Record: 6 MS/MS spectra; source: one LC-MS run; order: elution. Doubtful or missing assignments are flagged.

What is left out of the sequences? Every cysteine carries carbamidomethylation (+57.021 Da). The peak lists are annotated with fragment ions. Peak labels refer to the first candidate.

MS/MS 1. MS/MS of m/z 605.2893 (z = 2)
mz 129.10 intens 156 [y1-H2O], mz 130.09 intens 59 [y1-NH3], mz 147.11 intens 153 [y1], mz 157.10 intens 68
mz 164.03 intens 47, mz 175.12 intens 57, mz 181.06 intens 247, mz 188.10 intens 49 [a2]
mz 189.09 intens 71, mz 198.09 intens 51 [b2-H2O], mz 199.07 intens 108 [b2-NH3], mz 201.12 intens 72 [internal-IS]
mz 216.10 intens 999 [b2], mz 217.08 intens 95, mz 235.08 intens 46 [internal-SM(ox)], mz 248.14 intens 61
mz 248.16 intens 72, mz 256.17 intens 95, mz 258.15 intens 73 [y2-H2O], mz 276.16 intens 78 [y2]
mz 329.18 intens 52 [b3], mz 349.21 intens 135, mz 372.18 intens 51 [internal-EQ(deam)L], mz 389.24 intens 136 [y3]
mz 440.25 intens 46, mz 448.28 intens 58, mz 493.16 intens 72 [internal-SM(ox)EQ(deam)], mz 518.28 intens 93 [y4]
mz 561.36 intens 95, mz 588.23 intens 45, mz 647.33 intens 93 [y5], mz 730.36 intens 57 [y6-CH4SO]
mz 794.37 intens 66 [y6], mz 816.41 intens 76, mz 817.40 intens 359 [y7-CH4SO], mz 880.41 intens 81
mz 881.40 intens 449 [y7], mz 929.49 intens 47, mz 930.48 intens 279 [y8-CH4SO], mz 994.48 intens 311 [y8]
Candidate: SQISM(ox)EQ(deam)LEK
How sure: 0.99
Next best: -
Modified residues: oxidation on M5 and deamidation on Q7

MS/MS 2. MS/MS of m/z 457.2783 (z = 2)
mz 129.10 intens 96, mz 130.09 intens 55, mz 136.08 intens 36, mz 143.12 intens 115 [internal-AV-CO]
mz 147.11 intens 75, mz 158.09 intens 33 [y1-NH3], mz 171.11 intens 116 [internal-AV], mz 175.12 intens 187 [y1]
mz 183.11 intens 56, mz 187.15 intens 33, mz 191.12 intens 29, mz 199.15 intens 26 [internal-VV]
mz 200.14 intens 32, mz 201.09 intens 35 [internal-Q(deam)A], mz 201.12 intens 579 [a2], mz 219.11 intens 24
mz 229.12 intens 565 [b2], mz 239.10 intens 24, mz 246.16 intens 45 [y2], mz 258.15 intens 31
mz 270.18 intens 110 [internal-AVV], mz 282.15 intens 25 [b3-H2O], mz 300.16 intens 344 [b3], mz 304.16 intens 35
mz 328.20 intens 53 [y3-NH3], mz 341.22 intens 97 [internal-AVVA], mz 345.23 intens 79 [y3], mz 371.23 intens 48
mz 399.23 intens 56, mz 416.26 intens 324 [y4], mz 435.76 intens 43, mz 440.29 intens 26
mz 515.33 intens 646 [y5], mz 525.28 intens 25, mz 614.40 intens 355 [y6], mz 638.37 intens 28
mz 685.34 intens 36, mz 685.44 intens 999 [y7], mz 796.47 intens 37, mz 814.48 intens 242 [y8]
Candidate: VQ(deam)AVVAVAR
How sure: 0.99
Next best: -
Modified residues: deamidation on Q2

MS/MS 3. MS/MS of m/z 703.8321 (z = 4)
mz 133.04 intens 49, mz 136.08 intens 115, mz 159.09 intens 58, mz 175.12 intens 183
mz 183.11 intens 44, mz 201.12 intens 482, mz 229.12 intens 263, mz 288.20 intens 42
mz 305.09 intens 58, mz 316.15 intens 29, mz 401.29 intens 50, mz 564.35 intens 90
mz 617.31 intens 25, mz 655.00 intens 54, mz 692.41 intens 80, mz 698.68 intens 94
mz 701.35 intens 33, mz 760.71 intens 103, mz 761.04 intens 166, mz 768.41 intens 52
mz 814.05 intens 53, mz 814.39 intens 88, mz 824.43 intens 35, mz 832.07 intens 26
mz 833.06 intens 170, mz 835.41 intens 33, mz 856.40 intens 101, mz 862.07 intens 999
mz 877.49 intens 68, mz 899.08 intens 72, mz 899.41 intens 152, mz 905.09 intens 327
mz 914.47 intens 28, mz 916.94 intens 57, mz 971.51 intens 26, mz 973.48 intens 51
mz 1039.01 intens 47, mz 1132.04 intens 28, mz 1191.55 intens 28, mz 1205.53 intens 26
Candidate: no confident match

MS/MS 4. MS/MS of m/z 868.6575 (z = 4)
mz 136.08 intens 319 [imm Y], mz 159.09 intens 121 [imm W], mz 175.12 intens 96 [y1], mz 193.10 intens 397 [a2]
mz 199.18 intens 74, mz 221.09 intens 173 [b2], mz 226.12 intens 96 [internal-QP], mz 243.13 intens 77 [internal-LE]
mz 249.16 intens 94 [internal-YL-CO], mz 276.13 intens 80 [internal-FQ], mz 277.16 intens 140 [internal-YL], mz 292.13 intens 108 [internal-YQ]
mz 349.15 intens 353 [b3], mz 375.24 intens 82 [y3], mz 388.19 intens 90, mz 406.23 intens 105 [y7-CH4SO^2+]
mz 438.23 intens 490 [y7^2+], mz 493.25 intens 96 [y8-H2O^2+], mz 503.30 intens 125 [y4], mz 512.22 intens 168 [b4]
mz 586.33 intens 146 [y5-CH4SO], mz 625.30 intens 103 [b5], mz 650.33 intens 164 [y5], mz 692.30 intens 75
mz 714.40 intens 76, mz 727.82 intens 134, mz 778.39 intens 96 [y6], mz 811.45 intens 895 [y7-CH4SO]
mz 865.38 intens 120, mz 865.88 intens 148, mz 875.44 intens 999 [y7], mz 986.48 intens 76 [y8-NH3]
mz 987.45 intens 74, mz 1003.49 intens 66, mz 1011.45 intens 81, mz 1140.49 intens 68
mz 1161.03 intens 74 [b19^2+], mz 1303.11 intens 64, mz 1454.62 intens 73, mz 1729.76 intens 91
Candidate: GYQYLLEPGDFRHWN(deam)EWGAFQPQM(ox)QSLR as its M+1 isotope
How sure: 0.75
Next best: GYQYLLEPGDFRHWN(deam)EWGAFQ(deam)PQM(ox)QSLR, probability 0.10; something unlisted, probability 0.15
The 1 Da shift has two readings: isotope or deamidation.

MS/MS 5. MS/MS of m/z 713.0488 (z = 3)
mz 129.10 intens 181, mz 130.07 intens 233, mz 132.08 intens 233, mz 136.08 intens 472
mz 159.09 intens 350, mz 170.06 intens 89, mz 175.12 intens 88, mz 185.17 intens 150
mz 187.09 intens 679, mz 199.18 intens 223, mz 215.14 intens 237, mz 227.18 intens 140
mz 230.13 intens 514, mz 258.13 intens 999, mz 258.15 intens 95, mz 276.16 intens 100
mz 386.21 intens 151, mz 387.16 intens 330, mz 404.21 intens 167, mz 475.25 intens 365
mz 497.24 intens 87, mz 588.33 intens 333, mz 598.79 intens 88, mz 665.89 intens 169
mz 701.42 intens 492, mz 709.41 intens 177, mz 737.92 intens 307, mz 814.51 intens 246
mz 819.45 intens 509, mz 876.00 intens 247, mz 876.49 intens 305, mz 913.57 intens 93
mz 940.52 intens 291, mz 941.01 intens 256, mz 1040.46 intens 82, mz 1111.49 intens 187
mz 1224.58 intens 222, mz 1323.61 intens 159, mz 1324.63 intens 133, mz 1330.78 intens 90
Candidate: unknown

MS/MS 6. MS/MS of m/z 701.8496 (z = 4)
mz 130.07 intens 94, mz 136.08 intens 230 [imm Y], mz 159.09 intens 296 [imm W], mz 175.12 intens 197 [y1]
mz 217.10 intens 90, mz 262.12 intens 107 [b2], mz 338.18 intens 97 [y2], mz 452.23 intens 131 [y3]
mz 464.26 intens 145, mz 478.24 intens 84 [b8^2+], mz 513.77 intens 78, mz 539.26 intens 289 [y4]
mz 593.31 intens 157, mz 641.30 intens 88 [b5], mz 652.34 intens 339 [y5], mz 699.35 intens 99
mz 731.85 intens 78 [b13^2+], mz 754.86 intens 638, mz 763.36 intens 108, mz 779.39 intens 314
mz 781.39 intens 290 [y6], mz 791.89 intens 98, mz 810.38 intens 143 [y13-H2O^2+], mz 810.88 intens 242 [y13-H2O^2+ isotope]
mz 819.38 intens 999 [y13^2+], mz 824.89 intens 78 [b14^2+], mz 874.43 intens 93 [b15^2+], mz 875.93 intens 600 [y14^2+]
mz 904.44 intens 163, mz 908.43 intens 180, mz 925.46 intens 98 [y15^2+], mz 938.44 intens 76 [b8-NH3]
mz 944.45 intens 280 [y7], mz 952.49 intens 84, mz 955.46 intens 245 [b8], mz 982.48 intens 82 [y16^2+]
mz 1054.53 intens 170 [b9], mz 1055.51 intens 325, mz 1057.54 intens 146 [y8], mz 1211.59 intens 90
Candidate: FNEIHSLNVLEGSWVLYELSNYR and a sodium ion in place of a proton (+21.982 Da), position not fixed by the fragments
How sure: 0.90
Next best: -

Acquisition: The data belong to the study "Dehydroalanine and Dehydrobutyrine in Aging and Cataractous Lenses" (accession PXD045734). Taxon: Homo sapiens. Sample conditions: material: lens fiber cells; extract: urea-insoluble fraction. Enzyme: trypsin. These are HCD spectra acquired on Q Exactive.